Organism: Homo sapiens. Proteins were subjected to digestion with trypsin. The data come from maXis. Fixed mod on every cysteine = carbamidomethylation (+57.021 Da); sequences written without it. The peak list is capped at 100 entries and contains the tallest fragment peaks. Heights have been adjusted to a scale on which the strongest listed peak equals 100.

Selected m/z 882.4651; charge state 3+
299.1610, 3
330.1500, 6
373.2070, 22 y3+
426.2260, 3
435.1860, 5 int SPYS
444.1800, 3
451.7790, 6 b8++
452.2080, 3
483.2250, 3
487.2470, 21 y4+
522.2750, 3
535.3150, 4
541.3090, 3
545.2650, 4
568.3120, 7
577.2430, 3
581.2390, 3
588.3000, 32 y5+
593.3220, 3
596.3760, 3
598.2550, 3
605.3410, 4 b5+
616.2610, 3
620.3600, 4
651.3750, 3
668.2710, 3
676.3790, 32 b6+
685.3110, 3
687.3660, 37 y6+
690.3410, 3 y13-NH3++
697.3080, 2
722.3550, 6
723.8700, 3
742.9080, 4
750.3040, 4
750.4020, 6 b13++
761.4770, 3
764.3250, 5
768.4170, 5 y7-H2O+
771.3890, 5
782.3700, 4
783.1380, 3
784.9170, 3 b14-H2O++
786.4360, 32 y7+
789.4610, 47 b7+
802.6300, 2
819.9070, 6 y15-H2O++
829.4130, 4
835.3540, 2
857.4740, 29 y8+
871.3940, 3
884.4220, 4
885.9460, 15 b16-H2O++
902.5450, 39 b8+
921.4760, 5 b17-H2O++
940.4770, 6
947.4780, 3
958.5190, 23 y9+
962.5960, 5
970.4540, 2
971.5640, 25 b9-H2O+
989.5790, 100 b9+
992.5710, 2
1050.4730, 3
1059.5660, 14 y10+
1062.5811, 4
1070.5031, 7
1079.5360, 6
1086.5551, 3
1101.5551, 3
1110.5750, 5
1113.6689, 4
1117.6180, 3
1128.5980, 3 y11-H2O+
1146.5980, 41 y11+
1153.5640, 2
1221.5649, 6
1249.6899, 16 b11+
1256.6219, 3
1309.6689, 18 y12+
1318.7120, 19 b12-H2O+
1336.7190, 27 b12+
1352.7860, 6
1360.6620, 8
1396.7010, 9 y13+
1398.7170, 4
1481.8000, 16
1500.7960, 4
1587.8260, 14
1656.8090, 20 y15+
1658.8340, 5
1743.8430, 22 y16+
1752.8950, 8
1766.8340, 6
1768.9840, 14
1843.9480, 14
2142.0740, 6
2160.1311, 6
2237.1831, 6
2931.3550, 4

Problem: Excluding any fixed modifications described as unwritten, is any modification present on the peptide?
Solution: No modification to report.

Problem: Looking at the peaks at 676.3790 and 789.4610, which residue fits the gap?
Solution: The peaks are 113.0820 apart, matching leucine or isoleucine (L/I) with residue mass 113.0841.

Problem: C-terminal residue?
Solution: E, glutamate.

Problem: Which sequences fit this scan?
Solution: RYTIAALLSPYSYSTTAVVTNPKE
Estimated probability: 0.99

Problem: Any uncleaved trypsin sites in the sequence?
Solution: 2 missed, following R1 and K23.

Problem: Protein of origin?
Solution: Transthyretin (TTR, P02766), residues 124 to 147.